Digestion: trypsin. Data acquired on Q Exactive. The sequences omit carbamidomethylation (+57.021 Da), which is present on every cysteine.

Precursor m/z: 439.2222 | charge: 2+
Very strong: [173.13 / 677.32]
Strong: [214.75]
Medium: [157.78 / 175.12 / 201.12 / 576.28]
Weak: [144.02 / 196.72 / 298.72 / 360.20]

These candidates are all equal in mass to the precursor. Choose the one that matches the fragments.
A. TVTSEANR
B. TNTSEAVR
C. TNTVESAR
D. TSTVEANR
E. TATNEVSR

A (TVTSEANR). The counts of b and y ions that match are 5 for A, 1 for B, 1 for C, 2 for D and 1 for E.

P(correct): 0.99
Ion assignments:
175.12 y1
360.20 y3
576.28 y5
677.32 y6
201.12 b2
173.13 a2